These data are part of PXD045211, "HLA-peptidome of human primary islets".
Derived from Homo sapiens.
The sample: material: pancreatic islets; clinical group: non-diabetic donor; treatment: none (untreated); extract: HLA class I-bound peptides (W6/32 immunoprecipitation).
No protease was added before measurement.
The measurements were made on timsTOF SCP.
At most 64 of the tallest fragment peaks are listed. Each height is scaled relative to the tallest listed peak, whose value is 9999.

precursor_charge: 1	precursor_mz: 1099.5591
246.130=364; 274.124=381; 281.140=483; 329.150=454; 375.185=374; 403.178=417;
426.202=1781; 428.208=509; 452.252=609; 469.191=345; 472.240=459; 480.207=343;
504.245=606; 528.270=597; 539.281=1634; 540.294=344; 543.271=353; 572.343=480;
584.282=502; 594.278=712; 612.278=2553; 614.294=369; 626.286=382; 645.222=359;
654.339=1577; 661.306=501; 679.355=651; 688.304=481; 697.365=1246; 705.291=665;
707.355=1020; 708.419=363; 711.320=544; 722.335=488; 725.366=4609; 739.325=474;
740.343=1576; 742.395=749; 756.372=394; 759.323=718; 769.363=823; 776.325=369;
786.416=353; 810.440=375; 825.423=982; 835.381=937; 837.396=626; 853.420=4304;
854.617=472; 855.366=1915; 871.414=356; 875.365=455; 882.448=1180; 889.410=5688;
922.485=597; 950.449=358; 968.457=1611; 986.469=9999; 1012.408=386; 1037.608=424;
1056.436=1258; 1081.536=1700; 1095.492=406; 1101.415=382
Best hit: LPPSGSWQDL [high]
Chemical formula: C50H74N12O16
Error: +15.7 ppm
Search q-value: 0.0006
Measured neutral mass: 1098.552 Da
Stretches of unproven order: P3-G5
Ions assigned:
m/z 375.185: y3
m/z 889.410: y8
m/z 986.469: y9
m/z 452.252: b5
m/z 539.281: b6
m/z 725.366: b7
m/z 853.420: b8
m/z 968.457: b9
m/z 688.304: y6-NH3
m/z 871.414: y8-H2O
m/z 707.355: b7-H2O
m/z 950.449: b9-H2O
m/z 697.365: a7
m/z 825.423: a8
m/z 1081.536: prec-H2O
m/z 274.124: internal-SW
m/z 329.150: internal-PSGS
m/z 426.202: internal-PPSGS
m/z 612.278: internal-PPSGSW